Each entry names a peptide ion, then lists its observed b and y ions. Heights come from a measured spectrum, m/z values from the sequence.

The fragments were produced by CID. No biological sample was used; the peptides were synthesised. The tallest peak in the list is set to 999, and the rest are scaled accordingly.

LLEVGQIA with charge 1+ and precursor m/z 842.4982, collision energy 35
(356.2180;20) b3
(388.2191;20) y4
(455.2864;40) b4
(487.2875;90) y5
(512.3079;20) b5
(616.3301;60) y6
(640.3665;280) b6
(753.4505;999) b7

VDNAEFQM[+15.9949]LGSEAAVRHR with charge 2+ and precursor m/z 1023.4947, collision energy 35
(709.4216;77) y6
(759.3857;154) y13²⁺
(916.4470;999) y16²⁺
(982.5177;307) y9

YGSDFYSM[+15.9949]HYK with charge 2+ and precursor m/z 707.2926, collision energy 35
(221.0921;110) b2
(308.1241;90) b3
(310.1761;190) y2
(423.1510;390) b4
(447.2350;180) y3
(496.2207;130) y7²⁺
(552.7082;60) b9²⁺
(553.7342;170) y8²⁺
(570.2195;230) b5
(594.2704;190) y4
(597.2502;659) y9²⁺
(625.7610;490) y10²⁺
(634.2399;20) b10²⁺
(681.3025;839) y5
(733.2828;120) b6
(820.3148;20) b7
(844.3658;999) y6
(967.3502;40) b8
(991.4342;729) y7
(1104.4092;230) b9
(1106.4612;170) y8
(1193.4932;90) y9
(1250.5146;50) y10
(1267.4724;170) b10

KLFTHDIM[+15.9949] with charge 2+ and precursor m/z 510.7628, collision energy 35
(166.0532;410) y1
(242.1863;130) b2
(245.6548;10) b4²⁺
(279.1373;589) y2
(371.6978;220) b6²⁺
(389.2547;210) b3
(390.1733;50) y6²⁺
(394.1642;160) y3
(428.2398;509) b7²⁺
(446.7153;80) y7²⁺
(490.3024;140) b4
(531.2231;280) y4
(627.3613;260) b5
(632.2708;370) y5
(742.3882;799) b6
(779.3392;639) y6
(855.4723;999) b7
(892.4233;599) y7

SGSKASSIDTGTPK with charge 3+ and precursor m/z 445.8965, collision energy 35
(145.0608;30) b2
(147.1128;10) y1
(201.6210;10) y4²⁺
(244.1656;80) y2
(252.1448;70) y5²⁺
(303.1481;40) b7²⁺
(309.6583;280) y6²⁺
(359.6901;240) b8²⁺
(360.1878;150) b4
(366.2003;90) y7²⁺
(402.2347;270) y4
(409.7163;40) y8²⁺
(417.2036;460) b9²⁺
(431.2249;80) b5
(453.2324;10) y9²⁺
(467.7274;360) b10²⁺
(488.7509;30) y10²⁺
(496.2382;30) b11²⁺
(503.2824;320) y5
(518.2569;60) b6
(546.7620;80) b12²⁺
(552.7984;30) y11²⁺
(595.2884;30) b13²⁺
(596.3144;150) y12²⁺
(605.2889;619) b7
(618.3093;999) y6
(624.8251;30) y13²⁺
(718.3730;260) b8
(731.3934;20) y7
(833.4000;50) b9